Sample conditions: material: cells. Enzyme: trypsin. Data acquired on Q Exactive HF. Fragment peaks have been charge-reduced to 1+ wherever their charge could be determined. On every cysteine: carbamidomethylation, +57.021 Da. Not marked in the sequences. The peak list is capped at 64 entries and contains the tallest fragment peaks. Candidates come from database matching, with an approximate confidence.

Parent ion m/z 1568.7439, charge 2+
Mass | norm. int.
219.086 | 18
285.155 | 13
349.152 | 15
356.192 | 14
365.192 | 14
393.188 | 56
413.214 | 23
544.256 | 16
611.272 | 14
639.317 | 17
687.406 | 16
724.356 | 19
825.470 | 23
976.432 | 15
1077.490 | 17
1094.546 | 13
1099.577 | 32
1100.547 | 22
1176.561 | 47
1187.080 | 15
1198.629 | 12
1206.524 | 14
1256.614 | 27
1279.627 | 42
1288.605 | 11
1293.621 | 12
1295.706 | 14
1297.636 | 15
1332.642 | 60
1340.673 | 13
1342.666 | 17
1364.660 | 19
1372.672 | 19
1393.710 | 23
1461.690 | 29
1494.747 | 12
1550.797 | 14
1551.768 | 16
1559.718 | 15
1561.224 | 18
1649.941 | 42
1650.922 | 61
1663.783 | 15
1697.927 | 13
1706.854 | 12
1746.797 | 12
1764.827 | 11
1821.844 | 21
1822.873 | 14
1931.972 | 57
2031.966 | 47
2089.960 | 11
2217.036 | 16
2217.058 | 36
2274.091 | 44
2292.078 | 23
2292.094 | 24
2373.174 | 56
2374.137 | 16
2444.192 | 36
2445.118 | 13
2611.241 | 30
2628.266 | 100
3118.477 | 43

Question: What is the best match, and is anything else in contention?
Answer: TPGHPEYGHTVGVETTTGPLGQGVANAVGMAM
P(correct): 99%
Other candidates: nothing close

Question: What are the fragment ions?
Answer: {"int QGV": 285.16, "int LGQG": 356.19, "a4": 365.19, "b4": 393.19, "b9": 976.43, "b10": 1077.49, "b11": 1176.56, "b24 2+": 1187.08, "b26 2+": 1279.63, "b13": 1332.64, "b28 2+": 1364.66, "y15": 1372.67, "b14": 1461.69, "prec-H2O 2+": 1559.72, "b16": 1663.78, "b17-H2O": 1746.80, "b17": 1764.83, "b18": 1821.84, "b20": 2031.97, "b22": 2217.06, "b23": 2274.09, "b24": 2373.17, "b25": 2444.19, "b27-H2O": 2611.24}